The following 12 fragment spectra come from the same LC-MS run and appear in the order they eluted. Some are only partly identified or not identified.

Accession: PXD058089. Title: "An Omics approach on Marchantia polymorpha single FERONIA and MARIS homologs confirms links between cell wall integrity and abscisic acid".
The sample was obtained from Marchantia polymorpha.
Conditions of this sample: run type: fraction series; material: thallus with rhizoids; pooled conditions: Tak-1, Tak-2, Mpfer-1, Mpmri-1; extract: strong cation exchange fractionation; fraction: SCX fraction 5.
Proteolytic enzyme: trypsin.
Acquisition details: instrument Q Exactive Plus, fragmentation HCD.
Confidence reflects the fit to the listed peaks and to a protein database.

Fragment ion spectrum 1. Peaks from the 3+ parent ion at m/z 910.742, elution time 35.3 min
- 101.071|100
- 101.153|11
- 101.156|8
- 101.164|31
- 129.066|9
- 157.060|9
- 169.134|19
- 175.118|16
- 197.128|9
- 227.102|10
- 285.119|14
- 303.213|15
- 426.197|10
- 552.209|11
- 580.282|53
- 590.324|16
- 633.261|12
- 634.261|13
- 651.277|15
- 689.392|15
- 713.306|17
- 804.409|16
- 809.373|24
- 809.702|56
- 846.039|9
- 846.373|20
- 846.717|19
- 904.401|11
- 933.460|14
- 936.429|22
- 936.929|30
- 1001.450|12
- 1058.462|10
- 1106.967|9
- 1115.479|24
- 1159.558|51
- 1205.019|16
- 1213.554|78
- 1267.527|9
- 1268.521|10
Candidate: SSQPVNDEPKDENEPEEDVSAEKR picked at isotope +2 - good, 85%
Assignments:
ion	m/z
y1	175.118
y2	303.213
y5	590.324
y6	689.392
y8	933.460
y10	1159.558
y10^2	580.282
y16^2	936.429
y18^2	1058.462
y19^2	1115.479
y21^2	1213.554
y19-17^2	1106.967
b2-18	157.060
b3-18	285.119
p-17^3	904.401
internal-PV-28	169.134
internal-PV	197.128
internal-EP	227.102
internal-PVND	426.197
internal-PKDENE	713.306
imm Q	101.071
y16^2 iso1	936.929

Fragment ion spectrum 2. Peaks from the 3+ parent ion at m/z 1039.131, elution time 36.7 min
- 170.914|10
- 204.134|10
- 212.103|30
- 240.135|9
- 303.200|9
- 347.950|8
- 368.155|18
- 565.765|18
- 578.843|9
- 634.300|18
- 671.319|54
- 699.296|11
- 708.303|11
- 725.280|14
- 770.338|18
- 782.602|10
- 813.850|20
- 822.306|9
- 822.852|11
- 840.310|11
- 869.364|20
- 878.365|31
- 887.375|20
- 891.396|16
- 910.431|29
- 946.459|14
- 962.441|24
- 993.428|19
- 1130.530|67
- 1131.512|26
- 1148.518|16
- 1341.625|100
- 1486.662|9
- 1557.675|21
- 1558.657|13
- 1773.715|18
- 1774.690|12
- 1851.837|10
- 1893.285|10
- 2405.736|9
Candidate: TEHGGQDDKSSSVSAASEPNPAAEQSDEVGK picked at isotope +1 - good, 90%
Assignments:
ion	m/z
y2	204.134
y3	303.200
y6	634.300
y8	891.396
y9	962.441
y11	1130.530
y11^2	565.765
y13	1341.625
y13^2	671.319
b3	368.155
b7	725.280
b8	840.310
b14^2	708.303
b16	1557.675
b17^2	822.852
b18^2	887.375
b8-18	822.306
b14-18^2	699.296
b16-18^2	770.338
b17-18^2	813.850
b18-18^2	878.365
internal-PN	212.103
internal-PAA	240.135

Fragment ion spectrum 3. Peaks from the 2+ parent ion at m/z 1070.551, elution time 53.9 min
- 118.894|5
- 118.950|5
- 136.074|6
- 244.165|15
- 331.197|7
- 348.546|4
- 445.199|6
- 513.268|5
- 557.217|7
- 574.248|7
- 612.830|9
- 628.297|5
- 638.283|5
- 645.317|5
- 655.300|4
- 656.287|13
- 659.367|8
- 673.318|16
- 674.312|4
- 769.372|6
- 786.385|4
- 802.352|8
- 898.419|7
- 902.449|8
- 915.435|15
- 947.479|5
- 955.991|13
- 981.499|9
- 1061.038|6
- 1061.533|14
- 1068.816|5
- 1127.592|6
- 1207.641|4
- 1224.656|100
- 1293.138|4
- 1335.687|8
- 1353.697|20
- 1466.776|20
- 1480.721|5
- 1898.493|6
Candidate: LDSSGNVIEPPKQDTINSPK picked at isotope +1 - firm, 99%
Assignments:
ion	m/z
y2	244.165
y3	331.197
y6	659.367
y8	902.449
y10	1127.592
y11	1224.656
y11^2	612.830
y12	1353.697
y13	1466.776
y18^2	955.991
b6	574.248
b7	673.318
b8	786.385
b9	915.435
b14	1480.721
y11-17	1207.641
y12-18	1335.687
y18-17^2	947.479
b6-17	557.217
b7-18	655.300
b7-17	656.287
b8-17	769.372
b9-17	898.419
a7	645.317
p-18^2	1061.038
p-17^2	1061.533

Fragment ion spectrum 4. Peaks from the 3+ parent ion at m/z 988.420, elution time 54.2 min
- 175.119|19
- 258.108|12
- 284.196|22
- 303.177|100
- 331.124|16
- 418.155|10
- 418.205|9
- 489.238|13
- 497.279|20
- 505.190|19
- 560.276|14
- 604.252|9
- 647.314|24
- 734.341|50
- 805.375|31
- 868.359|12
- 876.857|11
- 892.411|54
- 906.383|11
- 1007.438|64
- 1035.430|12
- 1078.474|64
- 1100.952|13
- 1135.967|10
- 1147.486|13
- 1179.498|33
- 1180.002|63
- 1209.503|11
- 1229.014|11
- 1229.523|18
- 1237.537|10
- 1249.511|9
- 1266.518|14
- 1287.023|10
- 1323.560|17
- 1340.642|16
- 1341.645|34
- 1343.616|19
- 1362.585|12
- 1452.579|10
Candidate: SSTNDVSASRDELM[Oxidation]EGGMADSASSAADQR picked at isotope +2 - firm, 99%
Assignments:
ion	m/z
y1	175.119
y2	303.177
y3	418.205
y4	489.238
y5	560.276
y6	647.314
y7	734.341
y8	805.375
y9	892.411
y10	1007.438
y11	1078.474
y12	1209.503
y13	1266.518
y14	1323.560
y15	1452.579
y22^2	1135.967
y23^2	1179.498
y24^2	1229.014
b5	505.190
b6	604.252
b12	1249.511
b17^2	876.857
b20^2	1035.430
b3-18	258.108
b17-17^2	868.359
internal-TND	331.124
internal-STND	418.155
y23^2 iso1	1180.002
y24^2 iso1	1229.523

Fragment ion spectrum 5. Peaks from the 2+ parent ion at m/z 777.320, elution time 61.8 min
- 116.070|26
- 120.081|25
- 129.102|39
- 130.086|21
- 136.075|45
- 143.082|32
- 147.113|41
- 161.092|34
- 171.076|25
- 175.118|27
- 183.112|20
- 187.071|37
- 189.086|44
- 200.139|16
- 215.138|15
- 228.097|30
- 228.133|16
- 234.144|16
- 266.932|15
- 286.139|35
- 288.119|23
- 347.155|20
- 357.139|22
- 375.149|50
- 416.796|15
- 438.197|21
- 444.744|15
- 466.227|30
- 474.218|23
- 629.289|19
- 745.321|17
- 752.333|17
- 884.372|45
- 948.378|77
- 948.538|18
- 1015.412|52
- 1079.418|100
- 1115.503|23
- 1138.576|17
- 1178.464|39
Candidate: STGEVMGM[Oxidation]DYGFDK picked at isotope +1 - firm, 99%
Assignments:
ion	m/z
y1	147.113
y4	466.227
y5	629.289
y8	948.378
y9	1079.418
b2	189.086
b4	375.149
b5	474.218
y1-18	129.102
y1-17	130.086
y8-64	884.372
y9-64	1015.412
b2-18	171.076
b3-18	228.097
b4-18	357.139
a2	161.092
a4	347.155
internal-GE	187.071
internal-GEV	286.139
internal-TGE	288.119
imm F	120.081
imm Y	136.075

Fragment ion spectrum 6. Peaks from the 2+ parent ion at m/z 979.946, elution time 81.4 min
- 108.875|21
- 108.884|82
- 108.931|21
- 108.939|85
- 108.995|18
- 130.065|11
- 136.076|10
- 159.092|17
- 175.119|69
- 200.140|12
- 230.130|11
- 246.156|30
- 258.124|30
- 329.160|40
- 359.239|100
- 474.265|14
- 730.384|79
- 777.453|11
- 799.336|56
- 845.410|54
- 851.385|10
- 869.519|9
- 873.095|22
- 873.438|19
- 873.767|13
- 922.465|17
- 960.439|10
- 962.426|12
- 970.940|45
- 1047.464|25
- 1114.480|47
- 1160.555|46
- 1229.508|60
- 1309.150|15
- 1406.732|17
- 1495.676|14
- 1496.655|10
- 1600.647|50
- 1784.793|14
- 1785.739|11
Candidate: WAALGYDISDDQQDIAR with a sodium ion in place of a proton (+21.982 Da); the site is not settled - good, 90%
Assignments:
ion	m/z
y1	175.119
y2	246.156
y3	359.239
y4	474.265
y6	730.384
y7	845.410
y8	960.439
y9	1047.464
y10	1160.555
y15^2	851.385
b2	258.124
b3	329.160
b7	799.336
b10	1114.480
b11	1229.508
b14	1600.647
a2	230.130
p-18^2	970.940
imm Y	136.076
imm W	159.092

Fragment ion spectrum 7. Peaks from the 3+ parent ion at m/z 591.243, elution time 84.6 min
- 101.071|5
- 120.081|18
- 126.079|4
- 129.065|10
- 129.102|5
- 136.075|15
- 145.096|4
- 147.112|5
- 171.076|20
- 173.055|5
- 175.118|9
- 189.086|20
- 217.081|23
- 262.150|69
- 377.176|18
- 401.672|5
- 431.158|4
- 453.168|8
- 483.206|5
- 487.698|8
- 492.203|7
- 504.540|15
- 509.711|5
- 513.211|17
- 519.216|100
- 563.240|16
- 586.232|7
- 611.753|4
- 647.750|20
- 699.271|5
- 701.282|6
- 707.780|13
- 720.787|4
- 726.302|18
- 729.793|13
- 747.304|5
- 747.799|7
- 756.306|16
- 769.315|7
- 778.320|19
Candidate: TDPGTEFFLYADDSR with a calcium ion in place of two protons (+37.947 Da); the site is not settled - good, 90%
Assignments:
ion	m/z
y1	175.118
y2	262.150
y3	377.176
y4	492.203
y5	563.240
y6	726.302
y11^2	701.282
y12^2	729.793
y13^2	778.320
y13^3	519.216
b2	217.081
y12-18^2	720.787
y13-18^2	769.315
a2	189.086
imm F	120.081
imm Y	136.075

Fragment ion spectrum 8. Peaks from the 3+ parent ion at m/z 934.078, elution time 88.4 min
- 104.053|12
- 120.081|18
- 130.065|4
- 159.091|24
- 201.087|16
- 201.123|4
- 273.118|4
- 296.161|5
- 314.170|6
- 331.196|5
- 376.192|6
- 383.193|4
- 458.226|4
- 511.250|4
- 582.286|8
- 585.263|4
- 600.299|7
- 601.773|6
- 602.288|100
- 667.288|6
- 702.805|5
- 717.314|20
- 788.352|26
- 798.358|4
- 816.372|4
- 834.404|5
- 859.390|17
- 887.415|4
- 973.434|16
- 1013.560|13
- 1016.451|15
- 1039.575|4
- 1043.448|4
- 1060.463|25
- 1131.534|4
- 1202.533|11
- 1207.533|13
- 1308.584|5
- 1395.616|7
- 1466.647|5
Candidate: EALSQASEAEWMASTFSNAADPENSR picked at isotope +1 - firm, 99%
Assignments:
ion	m/z
y3	376.192
y5	602.288
y6	717.314
y7	788.352
y8	859.390
y9	973.434
y10	1060.463
y11	1207.533
y12	1308.584
y13	1395.616
y14	1466.647
b2	201.087
b3	314.170
b6	600.299
b8	816.372
b9	887.415
b10	1016.451
b11	1202.533
y5-17	585.263
b3-18	296.161
b4-18	383.193
b5-18	511.250
b6-18	582.286
b8-18	798.358
internal-LS	201.123
internal-SNA	273.118
imm M	104.053
imm F	120.081
imm W	159.091

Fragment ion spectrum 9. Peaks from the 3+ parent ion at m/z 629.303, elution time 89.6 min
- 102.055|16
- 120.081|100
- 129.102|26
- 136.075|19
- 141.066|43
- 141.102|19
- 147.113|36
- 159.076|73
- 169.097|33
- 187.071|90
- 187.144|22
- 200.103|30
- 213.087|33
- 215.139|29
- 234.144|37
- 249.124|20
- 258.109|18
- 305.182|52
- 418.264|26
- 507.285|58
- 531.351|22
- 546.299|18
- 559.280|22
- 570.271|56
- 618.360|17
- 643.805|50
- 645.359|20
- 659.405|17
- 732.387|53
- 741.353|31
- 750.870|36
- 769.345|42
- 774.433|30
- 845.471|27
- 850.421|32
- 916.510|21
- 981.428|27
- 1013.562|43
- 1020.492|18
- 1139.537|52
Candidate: GEAQTLFPDMDQLIASK with a sodium ion in place of a proton (+21.982 Da); the site is not settled - good, 90%
Assignments:
ion	m/z
y1	147.113
y2	234.144
y3	305.182
y4	418.264
y5	531.351
y6	659.405
y7	774.433
y10	1139.537
y10^2	570.271
y11^2	643.805
y13^2	750.870
y15^2	850.421
b2	187.071
b3	258.109
b9	981.428
y1-18	129.102
a2	159.076
internal-TL-28	187.144
internal-AQ	200.103
internal-TL	215.139
imm E	102.055
imm F	120.081

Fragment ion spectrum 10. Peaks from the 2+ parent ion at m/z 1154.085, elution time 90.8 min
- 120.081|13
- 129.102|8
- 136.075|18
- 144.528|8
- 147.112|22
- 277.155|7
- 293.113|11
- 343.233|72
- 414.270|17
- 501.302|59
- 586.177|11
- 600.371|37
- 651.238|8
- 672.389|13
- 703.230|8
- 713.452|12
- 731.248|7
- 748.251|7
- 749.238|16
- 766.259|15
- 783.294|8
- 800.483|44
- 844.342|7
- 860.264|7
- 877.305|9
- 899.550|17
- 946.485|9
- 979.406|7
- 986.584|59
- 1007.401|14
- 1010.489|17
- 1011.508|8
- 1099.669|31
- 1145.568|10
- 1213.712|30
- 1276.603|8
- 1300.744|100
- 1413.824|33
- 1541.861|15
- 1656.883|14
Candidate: YED[Dehydrated]NFDQLSNLSVSIVSAPVK - fair, 80%
Assignments:
ion	m/z
y1	147.112
y3	343.233
y4	414.270
y5	501.302
y6	600.371
y7	713.452
y8	800.483
y9	899.550
y10	986.584
y11	1099.669
y12	1213.712
y13	1300.744
y14	1413.824
b2	293.113
b5	651.238
b6	766.259
b8	1007.401
y1-18	129.102
b6-18	748.251
b6-17	749.238
b7-17	877.305
a8	979.406
p-17^2	1145.568
imm F	120.081
imm Y	136.075

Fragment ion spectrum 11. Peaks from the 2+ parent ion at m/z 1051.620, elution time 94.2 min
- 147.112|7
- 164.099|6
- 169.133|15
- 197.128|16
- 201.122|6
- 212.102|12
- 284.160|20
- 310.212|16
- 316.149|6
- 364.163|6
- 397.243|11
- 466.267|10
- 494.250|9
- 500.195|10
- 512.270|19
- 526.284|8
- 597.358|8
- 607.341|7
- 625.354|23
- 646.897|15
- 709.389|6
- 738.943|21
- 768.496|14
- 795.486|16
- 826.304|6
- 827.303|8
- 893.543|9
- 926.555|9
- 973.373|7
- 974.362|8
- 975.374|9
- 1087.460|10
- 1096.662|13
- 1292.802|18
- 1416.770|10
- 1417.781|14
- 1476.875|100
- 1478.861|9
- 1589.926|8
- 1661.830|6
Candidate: EVSPVLPSPVGLSAPILAQVK picked at isotope +1 - good, 90%
Assignments:
ion	m/z
y1	147.112
y7	768.496
y9	926.555
y11	1096.662
y13	1292.802
y13^2	646.897
y15	1476.875
y15^2	738.943
y16^2	795.486
y18^2	893.543
b3	316.149
b5	512.270
b6	625.354
b6-18	607.341
a2	201.122
a6	597.358
internal-PV-28	169.133
internal-PV	197.128
internal-VSP	284.160
internal-PVL	310.212
internal-SPVL	397.243

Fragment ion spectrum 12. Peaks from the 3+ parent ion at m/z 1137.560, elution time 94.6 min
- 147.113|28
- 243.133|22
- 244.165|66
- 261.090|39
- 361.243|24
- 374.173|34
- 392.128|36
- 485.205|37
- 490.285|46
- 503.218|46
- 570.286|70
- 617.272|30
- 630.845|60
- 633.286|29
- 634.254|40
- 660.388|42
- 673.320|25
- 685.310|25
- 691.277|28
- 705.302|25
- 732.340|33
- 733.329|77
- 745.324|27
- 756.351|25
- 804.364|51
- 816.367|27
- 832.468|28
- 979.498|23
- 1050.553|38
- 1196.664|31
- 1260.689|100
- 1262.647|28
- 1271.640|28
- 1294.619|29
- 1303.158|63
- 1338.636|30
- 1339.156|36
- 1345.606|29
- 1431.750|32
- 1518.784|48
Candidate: EIMEMVAPAGPMYQAGTLSGNPLAM[Oxidation]TAGIETLK picked at isotope +2 - firm, 98%
Assignments:
ion	m/z
y1	147.113
y3	361.243
y4	490.285
y6	660.388
y8	832.468
y9	979.498
y10	1050.553
y12	1260.689
y12^2	630.845
y14	1431.750
y15	1518.784
y26^2	1303.158
b2	243.133
b3	374.173
b4	503.218
b5	634.254
b6	733.329
b7	804.364
y26-17^2	1294.619
b4-18	485.205
internal-ME	261.090
internal-MEM	392.128
internal-PAGPMY	617.272